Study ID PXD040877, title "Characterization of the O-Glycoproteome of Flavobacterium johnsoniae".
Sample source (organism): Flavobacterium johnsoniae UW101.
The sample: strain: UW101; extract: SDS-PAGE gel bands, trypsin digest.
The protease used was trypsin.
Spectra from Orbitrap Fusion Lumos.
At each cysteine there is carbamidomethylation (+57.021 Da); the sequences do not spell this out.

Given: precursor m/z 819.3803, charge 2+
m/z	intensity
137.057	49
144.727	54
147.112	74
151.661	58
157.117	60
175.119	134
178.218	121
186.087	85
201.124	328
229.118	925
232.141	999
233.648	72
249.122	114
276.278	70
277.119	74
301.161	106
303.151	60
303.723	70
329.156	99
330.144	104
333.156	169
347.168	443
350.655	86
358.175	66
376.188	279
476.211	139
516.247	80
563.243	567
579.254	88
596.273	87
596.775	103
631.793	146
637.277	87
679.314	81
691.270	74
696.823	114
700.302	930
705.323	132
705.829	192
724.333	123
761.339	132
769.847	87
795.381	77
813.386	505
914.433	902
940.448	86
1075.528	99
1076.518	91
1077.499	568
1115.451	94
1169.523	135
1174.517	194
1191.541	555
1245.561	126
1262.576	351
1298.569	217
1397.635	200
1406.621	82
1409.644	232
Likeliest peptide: VEFANYTLHSEN(deam)GR [firm]
Mods: deamidation on N12
Molecular formula: C71H104N20O25
Theoretical neutral mass: 1636.7481 Da
Precursor mass error: -1.3 ppm
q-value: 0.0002
Precursor neutral mass: 1636.746 Da
Residues the ladder does not order: none
Identified fragments: 175.119 y1+ | 186.087 AN internal | 201.124 a2+ | 229.118 b2+ | 232.141 y2+ | 249.122 EF-CO internal | 277.119 EF internal | 329.156 y3-H2O+ | 330.144 y3-NH3+ | 333.156 FAN internal | 347.168 y3+ | 358.175 b3-H2O+ | 376.188 b3+ | 476.211 y4+ | 563.243 y5+ | 596.273 y10++ | 596.775 y10++ iso1 | 631.793 y11++ | 700.302 y6+ | 705.323 y12++ | 705.829 y12++ iso1 | 724.333 b6+ | 761.339 y13-NH3++ | 769.847 y13++ | 795.381 y7-H2O+ | 813.386 y7+ | 914.433 y8+ | 1075.528 b9+ | 1077.499 y9+ | 1174.517 y10-NH3+ | 1191.541 y10+ | 1245.561 y11-NH3+ | 1262.576 y11+ | 1406.621 b12+ | 1409.644 y12+